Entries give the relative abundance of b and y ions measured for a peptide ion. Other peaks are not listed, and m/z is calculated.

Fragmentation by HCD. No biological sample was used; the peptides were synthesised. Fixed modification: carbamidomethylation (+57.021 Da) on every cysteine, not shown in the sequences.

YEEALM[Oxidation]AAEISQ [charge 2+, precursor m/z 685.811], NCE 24
147.076 503 y1
234.108 999 y2
293.113 77 b2
347.193 156 y3
422.156 48 b3
476.235 117 y4
493.193 60 b4
547.272 71 y5
606.277 79 b5
618.309 119 y6
753.312 116 b6
765.345 65 y7
824.349 101 b7
878.429 24 y8
895.387 142 b8
949.466 9 y9
1024.429 306 b9
1078.509 9 y10
1137.513 161 b10
1207.551 11 y11
1224.545 56 b11

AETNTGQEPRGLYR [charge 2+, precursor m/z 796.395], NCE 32
175.119 524 y1
201.087 251 b2
302.135 38 b3
338.182 59 y2
508.288 277 y4
509.775 34 y8^2
538.286 126 y9^2
588.810 40 y10^2
645.831 141 y11^2
696.355 999 y12^2
761.442 574 y6
831.348 107 b8
1084.502 123 b10
1417.671 176 b13

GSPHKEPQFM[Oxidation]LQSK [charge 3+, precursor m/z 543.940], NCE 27
145.061 219 b2
147.113 279 y1
234.145 238 y2
362.203 50 y3
367.185 52 b7^2
379.172 72 b4
385.199 119 y6^2
431.214 171 b8^2
449.229 42 y7^2
475.287 146 y4
497.755 431 y8^2
504.749 91 b9^2
507.267 42 b5
578.266 58 b10^2
622.323 295 y5
626.324 384 y10^2
634.808 70 b11^2
636.310 174 b6
694.853 809 y11^2
698.838 88 b12^2
733.363 67 b7
742.354 103 b13^2
743.380 999 y12^2
769.391 503 y6
994.503 82 y8
1123.545 49 y9
1251.640 67 y10

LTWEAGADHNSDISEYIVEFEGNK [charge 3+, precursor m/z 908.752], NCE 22
215.139 251 b2
318.177 151 y3
447.220 139 y4
594.288 356 y5
649.276 374 b12^2
705.818 268 b13^2
723.331 583 y6
749.334 149 b14^2
813.855 483 b15^2
822.399 999 y7
895.387 721 b16^2
935.483 542 y8
951.929 308 b17^2
1001.463 256 b18^2
1033.969 124 y18^2
1062.479 212 y19^2
1097.998 290 y20^2
1098.547 935 y9
1162.519 235 y21^2
1227.589 123 y10
1255.559 254 y22^2
1297.544 293 b12
1314.621 287 y11

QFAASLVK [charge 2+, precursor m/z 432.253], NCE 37
147.113 999 y1
246.181 818 y2
276.134 17 b2
347.171 33 b3
359.265 163 y3
446.297 512 y4
517.334 485 y5
588.372 610 y6
735.440 54 y7

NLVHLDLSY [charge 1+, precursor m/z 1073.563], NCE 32
228.134 341 b2
269.113 38 y2
327.203 291 b3
464.262 999 b4
577.346 335 b5
692.373 639 b6
747.367 451 y6
805.457 168 b7
846.436 50 y7
892.489 57 b8

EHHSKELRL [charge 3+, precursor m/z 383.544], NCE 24
132.102 61 y1
267.109 175 b2
288.203 127 y2
310.151 116 b5^2
329.716 152 y5^2
373.232 506 y6^2
401.287 373 y3
404.168 108 b3
441.761 999 y7^2
509.265 237 b8^2
510.291 211 y8^2
530.330 678 y4
658.425 86 y5

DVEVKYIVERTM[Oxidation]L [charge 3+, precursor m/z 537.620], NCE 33
132.102 533 y1
215.103 869 b2
279.137 81 y2
344.145 404 b3
380.185 76 y3
382.702 42 y6^2
443.214 231 b4
536.286 270 y4
571.309 91 b5
584.823 547 y9^2
634.358 206 y10^2
665.329 988 y5
698.879 598 y11^2
734.372 465 b6
740.379 67 b12^2
764.397 999 y6
847.456 204 b7
877.481 566 y7
1040.544 503 y8
1168.639 59 y9

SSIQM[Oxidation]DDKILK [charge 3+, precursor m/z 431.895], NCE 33
147.113 999 y1
175.071 358 b2
187.144 36 y3^2
251.192 28 y4^2
260.197 519 y2
308.705 129 y5^2
366.219 34 y6^2
373.281 147 y3
416.214 38 b4
439.736 90 y7^2
501.376 198 y4
503.766 238 y8^2
560.308 162 y9^2
603.824 52 y10^2
616.403 171 y5
731.430 260 y6
878.465 260 y7
1006.524 101 y8

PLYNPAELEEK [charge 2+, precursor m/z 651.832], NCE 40
147.113 225 y1
211.144 999 b2
276.155 242 y2
374.207 180 b3
405.198 156 y3
408.211 54 y7^2
488.250 153 b4
518.282 291 y4
585.303 11 b5
647.325 130 y5
656.340 19 b6
718.362 76 y6
785.383 38 b7
815.415 450 y7
898.467 11 b8
929.457 91 y8
1092.521 71 y9
1205.605 31 y10

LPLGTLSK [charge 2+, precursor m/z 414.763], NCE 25
147.113 14 y1
211.144 88 b2
234.145 14 y2
309.695 11 y6^2
324.228 12 b3
347.229 7 y3
358.221 999 y7^2
448.277 9 y4
482.297 8 b5
505.298 125 y5
595.381 2 b6
618.382 222 y6
682.413 2 b7
715.435 238 y7